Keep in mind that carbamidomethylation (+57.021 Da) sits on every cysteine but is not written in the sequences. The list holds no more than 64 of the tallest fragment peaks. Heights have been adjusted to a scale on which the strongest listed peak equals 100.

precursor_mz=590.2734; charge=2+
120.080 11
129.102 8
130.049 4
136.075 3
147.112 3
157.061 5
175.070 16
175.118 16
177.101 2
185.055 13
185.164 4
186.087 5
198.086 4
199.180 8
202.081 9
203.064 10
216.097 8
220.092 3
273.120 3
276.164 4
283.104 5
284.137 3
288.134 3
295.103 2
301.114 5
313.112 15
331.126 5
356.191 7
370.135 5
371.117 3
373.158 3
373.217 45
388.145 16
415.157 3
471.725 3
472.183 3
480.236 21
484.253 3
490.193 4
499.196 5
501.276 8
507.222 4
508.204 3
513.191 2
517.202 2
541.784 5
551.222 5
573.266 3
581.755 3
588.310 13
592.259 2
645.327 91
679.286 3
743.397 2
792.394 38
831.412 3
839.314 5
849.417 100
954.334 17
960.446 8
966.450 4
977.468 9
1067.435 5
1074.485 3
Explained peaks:
  120.080 imm. F
  175.070 a2
  175.118 y1
  185.055 b2-18
  186.087 internal-QG
  198.086 internal-SQ-18
  203.064 b2
  216.097 internal-SQ
  273.120 internal-SQG
  276.164 y2
  313.112 b3-18
  331.126 b3
  356.191 y3-17
  370.135 b4-18
  371.117 b4-17
  373.217 y3
  388.145 b4
  480.236 y9-18^2+
  484.253 y4-17
  501.276 y4
  517.202 b5-18
  581.755 p-17^2+
  588.310 y5
  645.327 y6
  792.394 y7
  831.412 y8-18
  849.417 y8
  960.446 y9-17
  977.468 y9
Suggested sequence: DSQGFGSQPTR (confidence 99%)
Monoisotopic mass: 1178.5316 Da
Matched intensity: 76%
Bonds covered: 9 of 10
Organism: Caenorhabditis elegans
Neutral mass: 1178.532 Da
Order not fixed by the main ion series: D1-S2

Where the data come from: Sample: Caenorhabditis elegans. Conditions of this sample: material: embryos; treatment: heat stress (26 °C); extract: GFP-Trap immunoprecipitation. The protease here was trypsin. The instrument in this experiment was Orbitrap Exploris 480; ions were fragmented by HCD.